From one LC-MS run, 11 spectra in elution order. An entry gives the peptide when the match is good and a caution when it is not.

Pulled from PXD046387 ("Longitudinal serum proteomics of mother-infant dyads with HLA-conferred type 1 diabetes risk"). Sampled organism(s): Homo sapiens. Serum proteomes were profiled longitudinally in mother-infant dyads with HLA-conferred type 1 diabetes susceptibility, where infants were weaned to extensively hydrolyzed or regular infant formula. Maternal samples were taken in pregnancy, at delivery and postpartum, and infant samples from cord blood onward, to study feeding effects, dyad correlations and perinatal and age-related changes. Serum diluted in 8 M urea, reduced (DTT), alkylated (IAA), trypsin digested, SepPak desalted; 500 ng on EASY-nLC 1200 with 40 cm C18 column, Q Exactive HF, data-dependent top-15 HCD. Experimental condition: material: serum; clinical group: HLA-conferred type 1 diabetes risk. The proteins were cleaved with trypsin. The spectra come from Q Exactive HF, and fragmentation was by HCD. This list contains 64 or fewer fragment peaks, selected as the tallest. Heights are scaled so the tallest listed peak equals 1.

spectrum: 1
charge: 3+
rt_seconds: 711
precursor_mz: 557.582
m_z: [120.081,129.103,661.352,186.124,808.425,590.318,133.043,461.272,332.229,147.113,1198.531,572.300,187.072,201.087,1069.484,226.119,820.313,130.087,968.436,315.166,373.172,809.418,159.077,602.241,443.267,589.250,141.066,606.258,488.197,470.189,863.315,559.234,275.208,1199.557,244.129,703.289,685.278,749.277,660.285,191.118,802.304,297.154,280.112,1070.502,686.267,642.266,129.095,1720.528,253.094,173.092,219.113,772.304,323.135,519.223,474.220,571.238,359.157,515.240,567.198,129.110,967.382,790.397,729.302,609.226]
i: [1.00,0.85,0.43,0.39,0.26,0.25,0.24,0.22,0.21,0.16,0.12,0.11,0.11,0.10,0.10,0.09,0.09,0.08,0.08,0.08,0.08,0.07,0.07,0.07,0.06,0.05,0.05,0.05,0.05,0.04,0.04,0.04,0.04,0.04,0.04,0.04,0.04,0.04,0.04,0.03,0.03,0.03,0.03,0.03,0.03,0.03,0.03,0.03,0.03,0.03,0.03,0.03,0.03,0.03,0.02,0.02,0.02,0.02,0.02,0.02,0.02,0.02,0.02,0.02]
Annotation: imm(F) at 120.08 | y1-H2O at 129.10 | y1-NH3 at 130.09 | imm(C(cam)) at 133.04 | y1 at 147.11 | internal EG-CO at 159.08 | internal AE-CO at 173.09 | internal GK at 186.12 | internal EG at 187.07 | internal FA-CO at 191.12 | internal AE at 201.09 | internal FA at 219.11 | internal DK at 244.13 | y2 at 275.21 | internal EGK-H2O at 297.15 | internal EGK at 315.17 | y3 at 332.23 | internal DDK at 359.16 | internal DKE at 373.17 | y4-H2O at 443.27 | y4 at 461.27 | internal DKET at 474.22 | internal DDKE at 488.20 | internal KETC(+57.02) at 519.22 | y5-H2O at 572.30 | y5 at 590.32 | b5 at 602.24 | y6 at 661.35 | b6-H2O at 685.28 | b6-NH3 at 686.27 | b6 at 703.29 | y7 at 808.43 | b7 at 863.32 | y10 at 1198.53
Matches:
  (+43.01)-ADDKETC(+57.02)FAEEGKK | 85%
  something unlisted | 15%
Chemical formula: C68H107N19O28S
Intensity explained: 82%
Backbone bonds with an ion: 10 of 13
Residues whose order the peaks leave open: A1-K4

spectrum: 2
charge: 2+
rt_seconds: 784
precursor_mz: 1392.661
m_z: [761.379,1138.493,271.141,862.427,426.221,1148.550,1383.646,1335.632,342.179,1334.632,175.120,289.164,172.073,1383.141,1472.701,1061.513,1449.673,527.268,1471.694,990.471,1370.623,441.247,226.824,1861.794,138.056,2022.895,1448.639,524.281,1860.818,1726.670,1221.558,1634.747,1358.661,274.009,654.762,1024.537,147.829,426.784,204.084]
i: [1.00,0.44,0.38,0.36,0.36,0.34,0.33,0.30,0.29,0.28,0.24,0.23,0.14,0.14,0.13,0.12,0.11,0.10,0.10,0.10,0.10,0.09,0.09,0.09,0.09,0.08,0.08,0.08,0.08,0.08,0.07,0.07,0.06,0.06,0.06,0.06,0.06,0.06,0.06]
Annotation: b2 at 172.07 | y1 at 175.12 | b3 at 271.14 | y2 at 289.16 | b4 at 342.18 | y3 at 426.22 | b5 at 441.25 | b6-H2O at 524.28 | y4 at 527.27 | y6 at 761.38 | y7 at 862.43 | y8 at 990.47 | y9 at 1061.51 | y10 at 1148.55 | y11 at 1334.63 | y11 isotope at 1335.63 | parent-NH3++ at 1383.14 | parent-NH3++ isotope at 1383.65 | y12 at 1471.69 | y12 isotope at 1472.70 | b15 at 1634.75 | y15 at 1860.82
Matches:
  GNVAVTVSGHTC(+57.02)QHWSAQTPHTHNR picked at isotope +2 | 98%
Chemical formula: C116H176N42O37S
Intensity explained: 76%
Backbone bonds with an ion: 16 of 24
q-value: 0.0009
Residues whose order the peaks leave open: G1-N2, T6-H10, T11-Q13, P20-H21

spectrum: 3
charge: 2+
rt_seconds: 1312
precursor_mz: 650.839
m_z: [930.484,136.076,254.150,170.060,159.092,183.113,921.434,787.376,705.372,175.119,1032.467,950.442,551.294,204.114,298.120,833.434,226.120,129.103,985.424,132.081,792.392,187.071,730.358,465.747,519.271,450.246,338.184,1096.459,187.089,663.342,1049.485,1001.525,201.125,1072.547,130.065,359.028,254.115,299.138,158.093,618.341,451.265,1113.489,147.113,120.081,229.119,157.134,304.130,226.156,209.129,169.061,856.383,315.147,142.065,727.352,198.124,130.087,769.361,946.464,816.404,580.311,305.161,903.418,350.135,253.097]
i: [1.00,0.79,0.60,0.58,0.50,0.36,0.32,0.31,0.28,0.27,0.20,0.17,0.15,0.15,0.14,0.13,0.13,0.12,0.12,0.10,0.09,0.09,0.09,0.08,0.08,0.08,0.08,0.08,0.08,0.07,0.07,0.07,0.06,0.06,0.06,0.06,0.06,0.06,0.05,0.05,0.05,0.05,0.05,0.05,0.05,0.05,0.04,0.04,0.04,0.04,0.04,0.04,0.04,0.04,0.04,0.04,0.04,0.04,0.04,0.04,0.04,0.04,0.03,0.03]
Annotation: y1-NH3 at 158.09 | y1 at 175.12 | a2 at 201.13 | b2 at 229.12 | y8++ at 465.75 | y4 at 519.27 | y5 at 618.34 | y6 at 705.37 | y7-NH3 at 816.40 | y7 at 833.43 | y8 at 930.48 | y9 at 1001.53 | y10 at 1072.55
Matches:
  (+27.99)-VTAAPQSVC(+57.02)ALR | 65%
  VT(+27.99)AAPQSVC(+57.02)ALR | 20%
  something unlisted | 15%
The doubt is over which residue is modified.

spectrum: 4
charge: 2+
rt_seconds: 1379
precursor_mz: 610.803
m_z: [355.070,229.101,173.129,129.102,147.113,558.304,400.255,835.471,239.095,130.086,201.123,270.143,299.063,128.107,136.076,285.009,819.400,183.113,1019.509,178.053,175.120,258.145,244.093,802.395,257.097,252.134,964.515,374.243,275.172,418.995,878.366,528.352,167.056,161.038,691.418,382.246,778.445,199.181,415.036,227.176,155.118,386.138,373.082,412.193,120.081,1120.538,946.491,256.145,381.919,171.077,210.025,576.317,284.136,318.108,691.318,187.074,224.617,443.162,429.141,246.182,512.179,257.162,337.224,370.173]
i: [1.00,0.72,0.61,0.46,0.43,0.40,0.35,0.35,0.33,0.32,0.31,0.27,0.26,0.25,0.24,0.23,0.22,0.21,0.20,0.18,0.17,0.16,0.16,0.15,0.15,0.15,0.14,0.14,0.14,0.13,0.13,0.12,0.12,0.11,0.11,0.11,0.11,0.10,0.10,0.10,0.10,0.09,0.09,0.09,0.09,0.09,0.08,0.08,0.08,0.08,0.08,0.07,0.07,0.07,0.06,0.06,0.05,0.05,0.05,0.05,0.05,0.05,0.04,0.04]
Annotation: y1-H2O at 129.10 | y1-NH3 at 130.09 | imm(Y) at 136.08 | y1 at 147.11 | a2 at 229.10 | y2 at 246.18 | b2 at 257.10 | y4-H2O at 382.25 | b3 at 386.14 | y4 at 400.26 | b4 at 443.16 | b5-H2O at 512.18 | y5 at 528.35 | y6 at 691.42 | y7 at 778.45 | y8 at 835.47 | b8 at 878.37 | y9-H2O at 946.49 | y9 at 964.52
Matches:
  C(+39.99)IEGSYKGPVK | 75%
  something unlisted | 25%

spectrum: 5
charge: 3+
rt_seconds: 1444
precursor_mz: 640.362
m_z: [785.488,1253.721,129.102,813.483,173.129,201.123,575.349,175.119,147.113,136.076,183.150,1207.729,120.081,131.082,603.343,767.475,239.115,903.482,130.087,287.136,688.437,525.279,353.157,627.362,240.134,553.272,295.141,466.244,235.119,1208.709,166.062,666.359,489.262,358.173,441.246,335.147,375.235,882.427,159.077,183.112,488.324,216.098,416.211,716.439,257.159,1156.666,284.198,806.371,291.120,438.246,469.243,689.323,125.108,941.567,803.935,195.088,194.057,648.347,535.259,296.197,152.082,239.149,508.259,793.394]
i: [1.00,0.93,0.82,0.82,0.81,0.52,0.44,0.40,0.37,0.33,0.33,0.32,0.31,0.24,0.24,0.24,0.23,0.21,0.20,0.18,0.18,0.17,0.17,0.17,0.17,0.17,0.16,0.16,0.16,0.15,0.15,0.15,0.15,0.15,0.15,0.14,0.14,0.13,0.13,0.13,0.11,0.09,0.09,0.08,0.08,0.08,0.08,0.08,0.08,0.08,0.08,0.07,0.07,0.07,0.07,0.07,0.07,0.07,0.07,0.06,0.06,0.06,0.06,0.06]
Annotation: a2 at 173.13 | y1 at 175.12 | b2-H2O at 183.11 | b2 at 201.12 | internal NT at 216.10 | internal HP at 235.12 | internal TH at 239.12 | y2-NH3 at 257.16 | b3-H2O at 296.20 | internal NTH-H2O at 335.15 | internal NTH at 353.16 | y3 at 375.24 | internal SINT at 416.21 | internal INTH at 466.24 | internal PSQK(+27.99) at 469.24 | y4 at 488.32 | y5 at 575.35 | y11++ at 627.36 | b6-H2O at 648.35 | b6 at 666.36 | y6 at 688.44 | y7-H2O at 767.48 | y7 at 785.49 | y16++ at 903.48 | y8 at 941.57 | y10 at 1156.67 | y11 at 1253.72
Matches:
  LSINTHPSQK(+27.99)PLSITVR | 65%
  LSINTHPS(+27.99)QKPLSITVR | 20%
  LSINTHPSQKPLS(+27.99)ITVR | 5%
The doubt is over which residue is modified.

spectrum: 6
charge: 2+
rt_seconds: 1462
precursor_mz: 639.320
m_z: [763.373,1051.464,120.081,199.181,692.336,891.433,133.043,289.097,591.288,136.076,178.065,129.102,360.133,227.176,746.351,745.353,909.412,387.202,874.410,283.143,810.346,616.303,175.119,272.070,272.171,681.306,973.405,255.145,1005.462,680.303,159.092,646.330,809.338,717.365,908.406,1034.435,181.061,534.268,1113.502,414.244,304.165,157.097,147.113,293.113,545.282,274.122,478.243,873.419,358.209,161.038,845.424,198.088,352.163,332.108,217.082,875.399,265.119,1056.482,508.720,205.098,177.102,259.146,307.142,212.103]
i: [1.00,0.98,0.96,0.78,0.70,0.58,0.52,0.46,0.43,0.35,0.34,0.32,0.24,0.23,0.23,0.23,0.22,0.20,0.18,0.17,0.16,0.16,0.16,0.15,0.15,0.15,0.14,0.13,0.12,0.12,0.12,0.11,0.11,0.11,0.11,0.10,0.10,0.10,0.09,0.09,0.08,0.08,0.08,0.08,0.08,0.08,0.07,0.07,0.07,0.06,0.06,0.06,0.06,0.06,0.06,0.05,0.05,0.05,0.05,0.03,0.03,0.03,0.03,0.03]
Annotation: imm(F) at 120.08 | imm(C(cam)) at 133.04 | y1 at 175.12 | internal GF-CO at 177.10 | a2 at 199.18 | internal GF at 205.10 | b2 at 227.18 | y2-NH3 at 255.15 | y2 at 272.17 | internal IC(+57.02) at 274.12 | internal C(+57.02)Q at 289.10 | internal C(+57.02)QA at 360.13 | b3 at 387.20 | y4 at 534.27 | y5 at 591.29 | y6 at 692.34 | y7-NH3 at 746.35 | y7 at 763.37 | b8-NH3 at 874.41 | b8 at 891.43 | y9-NH3 at 1034.44 | y9 at 1051.46
Matches:
  LIC(+57.02)QATGFS(+27.99)PR | 90%
Chemical formula: C55H88N16O17S
Intensity explained: 64%
Backbone bonds with an ion: 9 of 10
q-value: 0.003
Residues whose order the peaks leave open: none

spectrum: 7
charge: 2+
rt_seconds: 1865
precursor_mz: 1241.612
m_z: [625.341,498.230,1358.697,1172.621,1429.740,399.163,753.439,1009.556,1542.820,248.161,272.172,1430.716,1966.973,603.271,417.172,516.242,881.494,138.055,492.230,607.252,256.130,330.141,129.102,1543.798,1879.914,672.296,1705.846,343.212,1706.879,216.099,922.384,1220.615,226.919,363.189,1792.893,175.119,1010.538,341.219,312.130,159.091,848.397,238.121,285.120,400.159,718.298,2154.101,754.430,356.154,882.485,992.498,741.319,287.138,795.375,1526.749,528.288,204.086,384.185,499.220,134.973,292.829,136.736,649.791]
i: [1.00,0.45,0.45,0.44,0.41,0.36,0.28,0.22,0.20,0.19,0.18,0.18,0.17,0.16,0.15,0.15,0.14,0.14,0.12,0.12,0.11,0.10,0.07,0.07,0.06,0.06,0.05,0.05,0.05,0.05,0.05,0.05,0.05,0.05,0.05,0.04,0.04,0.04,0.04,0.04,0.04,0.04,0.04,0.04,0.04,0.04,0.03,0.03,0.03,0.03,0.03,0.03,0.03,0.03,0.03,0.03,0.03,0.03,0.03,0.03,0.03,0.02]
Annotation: imm(W) at 159.09 | y1 at 175.12 | internal SQ at 216.10 | y2 at 272.17 | b3-H2O at 312.13 | b3 at 330.14 | y3 at 343.21 | b4-H2O at 399.16 | b4 at 417.17 | b5-H2O at 498.23 | b5-NH3 at 499.22 | b5 at 516.24 | y5 at 528.29 | b6 at 603.27 | y6 at 625.34 | b7-H2O at 672.30 | y7 at 753.44 | y8 at 881.49 | b9-H2O at 922.38 | y9 at 1009.56 | y10 at 1172.62 | y11 at 1358.70 | y12 at 1429.74 | y13 at 1542.82 | y15 at 1792.89 | y17 at 1966.97
Matches:
  (+43.01)-ASQSVSSSYLAWYQQKPGQAPR | 90%
Chemical formula: C109H164N32O35
Intensity explained: 72%
Backbone bonds with an ion: 17 of 21
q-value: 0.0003
Residues whose order the peaks leave open: A1-Q3, S8-Y9, G18-Q19

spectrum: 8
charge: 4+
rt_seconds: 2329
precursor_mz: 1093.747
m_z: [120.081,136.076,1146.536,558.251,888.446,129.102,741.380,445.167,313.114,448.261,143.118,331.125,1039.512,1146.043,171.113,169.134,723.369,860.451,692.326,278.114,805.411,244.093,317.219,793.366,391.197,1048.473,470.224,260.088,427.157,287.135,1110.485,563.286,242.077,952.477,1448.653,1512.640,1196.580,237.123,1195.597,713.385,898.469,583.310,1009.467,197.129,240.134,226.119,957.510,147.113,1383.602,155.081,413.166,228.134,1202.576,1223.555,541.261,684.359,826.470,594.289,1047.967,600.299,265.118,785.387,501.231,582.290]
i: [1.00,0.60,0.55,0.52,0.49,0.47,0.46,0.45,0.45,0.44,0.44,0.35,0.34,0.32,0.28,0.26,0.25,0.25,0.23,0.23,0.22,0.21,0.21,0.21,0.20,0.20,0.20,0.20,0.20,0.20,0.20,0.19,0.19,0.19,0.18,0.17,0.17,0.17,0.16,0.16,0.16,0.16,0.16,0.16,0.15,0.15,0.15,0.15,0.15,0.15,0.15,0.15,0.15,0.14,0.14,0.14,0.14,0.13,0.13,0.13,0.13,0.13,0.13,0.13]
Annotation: imm(F) at 120.08 | y1-H2O at 129.10 | imm(Y) at 136.08 | y1 at 147.11 | b2-H2O at 242.08 | b2 at 260.09 | internal TAN at 287.14 | b3-H2O at 313.11 | b3 at 331.13 | b4-H2O at 427.16 | b4 at 445.17 | b5 at 558.25 | y7 at 793.37 | y10 at 1110.49 | y12 at 1383.60 | y13 at 1512.64
Matches:
  (+43.01)-DTANLFPQTSLTLHMWPDTEGTFNVEC(+57.02)LTTDHYTGGMK | 40%
  something unlisted | 60%

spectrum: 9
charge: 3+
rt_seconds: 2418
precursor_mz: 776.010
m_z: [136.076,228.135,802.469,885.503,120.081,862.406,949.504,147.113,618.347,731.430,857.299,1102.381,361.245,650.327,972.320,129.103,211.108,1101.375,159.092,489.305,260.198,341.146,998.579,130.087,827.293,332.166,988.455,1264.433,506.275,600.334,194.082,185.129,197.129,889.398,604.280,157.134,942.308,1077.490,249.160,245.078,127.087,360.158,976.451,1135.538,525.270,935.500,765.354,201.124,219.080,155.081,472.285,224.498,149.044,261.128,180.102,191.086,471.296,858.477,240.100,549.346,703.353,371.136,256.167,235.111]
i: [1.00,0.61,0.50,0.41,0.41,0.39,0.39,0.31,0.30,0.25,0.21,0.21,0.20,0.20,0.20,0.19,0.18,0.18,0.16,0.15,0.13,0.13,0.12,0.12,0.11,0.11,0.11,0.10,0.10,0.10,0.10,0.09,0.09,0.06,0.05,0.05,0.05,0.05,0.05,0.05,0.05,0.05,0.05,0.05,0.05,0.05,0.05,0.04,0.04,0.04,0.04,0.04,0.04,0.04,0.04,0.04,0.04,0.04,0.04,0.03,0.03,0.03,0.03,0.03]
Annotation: imm(F) at 120.08 | y1-H2O at 129.10 | y1-NH3 at 130.09 | imm(Y) at 136.08 | y1 at 147.11 | internal AI-CO at 157.13 | internal AI at 185.13 | internal M(+15.99)A-CO at 191.09 | internal LS at 201.12 | b2-NH3 at 211.11 | internal M(+15.99)A at 219.08 | b2 at 228.14 | internal DE at 245.08 | y2 at 260.20 | internal IM(+15.99) at 261.13 | internal IM(+15.99)A at 332.17 | y3 at 361.25 | y4-H2O at 471.30 | y4 at 489.31 | b5-NH3 at 525.27 | y5-H2O at 600.33 | y5 at 618.35 | y6 at 731.43 | y7 at 802.47 | b7 at 857.30 | y8-CH4SO at 885.50 | y8 at 949.50 | b8 at 972.32 | b9 at 1101.38 | b9 isotope at 1102.38 | b10 at 1264.43
Matches:
  VQLSNDFDEYIM(+15.99)AIEQTIK with an iron(III) ion in place of three protons (+52.911 Da); the site is not settled | 90%

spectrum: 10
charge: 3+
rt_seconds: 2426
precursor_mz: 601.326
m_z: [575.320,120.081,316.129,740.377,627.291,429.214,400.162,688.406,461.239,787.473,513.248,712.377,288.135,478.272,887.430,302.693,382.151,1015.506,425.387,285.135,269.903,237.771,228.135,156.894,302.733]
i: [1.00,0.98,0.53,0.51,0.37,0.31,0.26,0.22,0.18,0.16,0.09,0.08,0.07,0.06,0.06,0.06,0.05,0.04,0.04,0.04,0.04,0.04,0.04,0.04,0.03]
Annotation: imm(F) at 120.08 | internal IN at 228.14 | internal FH at 285.14 | internal PW(+31.99)-CO at 288.14 | internal PW(+31.99) at 316.13 | b3-H2O at 382.15 | b3 at 400.16 | internal LPW(+31.99) at 429.21 | y3-NH3 at 461.24 | y3 at 478.27 | b4 at 513.25 | y4 at 575.32 | b5 at 627.29 | y5 at 688.41 | a6 at 712.38 | b6 at 740.38 | y6 at 787.47 | b8 at 1015.51
Matches:
  DFHINLFQVLPW(+31.99)LK | 85%
  something unlisted | 15%
Chemical formula: C88H128N20O21
Intensity explained: 94%
Backbone bonds with an ion: 8 of 13
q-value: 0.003
Residues whose order the peaks leave open: D1-H3, F7-Q8, W12-K14

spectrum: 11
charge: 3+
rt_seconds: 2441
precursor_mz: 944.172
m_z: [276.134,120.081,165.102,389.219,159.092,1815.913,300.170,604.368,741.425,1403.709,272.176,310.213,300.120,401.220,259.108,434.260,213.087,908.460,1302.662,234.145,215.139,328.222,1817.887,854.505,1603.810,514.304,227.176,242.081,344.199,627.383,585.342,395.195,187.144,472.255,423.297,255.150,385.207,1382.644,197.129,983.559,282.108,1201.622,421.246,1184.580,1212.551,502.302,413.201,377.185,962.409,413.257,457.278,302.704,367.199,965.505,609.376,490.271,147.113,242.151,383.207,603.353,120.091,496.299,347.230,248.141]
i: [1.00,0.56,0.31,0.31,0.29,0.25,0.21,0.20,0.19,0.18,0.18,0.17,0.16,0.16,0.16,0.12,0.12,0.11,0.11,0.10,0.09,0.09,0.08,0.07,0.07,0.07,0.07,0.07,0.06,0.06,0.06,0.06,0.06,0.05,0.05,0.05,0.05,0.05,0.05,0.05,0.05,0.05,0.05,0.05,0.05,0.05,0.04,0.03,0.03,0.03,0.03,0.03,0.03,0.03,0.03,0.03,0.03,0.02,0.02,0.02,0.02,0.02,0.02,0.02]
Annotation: imm(F) at 120.08 | y1 at 147.11 | imm(W) at 159.09 | internal LT-CO at 187.14 | internal LT-H2O at 197.13 | internal PD at 213.09 | internal LT at 215.14 | internal IL at 227.18 | y2 at 234.15 | internal QI at 242.15 | a2 at 248.14 | b2-NH3 at 259.11 | internal LW-CO at 272.18 | b2 at 276.13 | internal PDS-H2O at 282.11 | internal PDS at 300.12 | internal LW at 300.17 | internal ILT-H2O at 310.21 | internal ILT at 328.22 | y3 at 347.23 | internal TLW-H2O at 383.21 | b3 at 389.22 | internal TLW at 401.22 | internal LPDS at 413.20 | internal LWL at 413.26 | y4 at 434.26 | b4 at 502.30 | internal LTLW at 514.30 | b5-H2O at 585.34 | b5 at 603.35 | y6 at 604.37 | y7 at 741.43 | y8 at 854.51 | y16++ at 908.46 | y9 at 983.56 | y10-NH3 at 1184.58 | y10 at 1201.62 | y11 at 1302.66 | y12 at 1403.71 | y16 at 1815.91
Matches:
  FQILTLWLPDSLTTW(+31.99)EIHGLSLSK | 90%
Chemical formula: C133H204N30O38
Intensity explained: 81%
Backbone bonds with an ion: 16 of 23
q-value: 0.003
Residues whose order the peaks leave open: F1-Q2, L6-L8, P9-L12, G19-L20